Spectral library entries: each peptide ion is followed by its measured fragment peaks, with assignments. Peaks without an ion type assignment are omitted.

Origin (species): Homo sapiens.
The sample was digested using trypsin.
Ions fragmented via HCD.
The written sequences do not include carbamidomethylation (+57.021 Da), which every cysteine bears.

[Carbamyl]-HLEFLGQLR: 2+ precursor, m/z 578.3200
1) 975.566[43%] <y8>
2) 862.478[45%] <y7>
3) 844.457[7%] <y7-H2O>
4) 733.437[42%] <y6>
5) 586.364[27%] <y5>
6) 473.282[28%] <y4>
7) 423.201[7%] <b3>
8) 416.261[4%] <y3>
9) 294.155[8%] <b2>
10) 288.205[4%] <y2>
11) 271.177[7%] <y2-NH3>
12) 243.134[5%] <internal-LE>
13) 186.087[6%] <internal-GQ>
14) 181.072[54%] <b1>
15) 175.119[35%] <y1>
16) 158.093[5%] <y1-NH3>
17) 153.077[47%] <a1>
18) 120.081[32%] <F immonium>
19) 110.072[100%] <H immonium>
20) 102.055[5%] <E immonium>
21) 101.072[4%] <Q immonium>
22) 86.097[96%] <L/I immonium>
23) 84.045[7%] <E-H2O immonium>
Probability correct: 99%

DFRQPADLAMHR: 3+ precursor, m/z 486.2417
1) 1014.497[7%] <b9>
2) 943.467[13%] <b8>
3) 830.380[93%] <b7>
4) 742.368[72%] <y6>
5) 715.354[25%] <b6>
6) 627.341[40%] <y5>
7) 597.814[14%] <y10^2>
8) 573.279[7%] <b10^2>
9) 547.263[75%] <b4>
10) 519.268[7%] <a4>
11) 514.257[100%] <y4>
12) 472.236[8%] <b8^2>
13) 443.219[68%] <y3>
14) 432.237[7%] <internal-FRQ>
15) 419.204[13%] <b3>
16) 415.692[20%] <b7^2>
17) 358.181[9%] <b6^2>
18) 322.662[11%] <b5^2>
19) 314.174[15%] <y5^2>
20) 312.178[27%] <y2>
21) 284.125[12%] <internal-PAD>
22) 274.135[8%] <b4^2>
23) 257.631[15%] <y4^2>
24) 235.108[28%] <a2>
25) 222.113[8%] <y3^2>
26) 175.119[32%] <y1>
27) 120.081[15%] <F immonium>
28) 110.072[30%] <H immonium>
Probability correct: 99%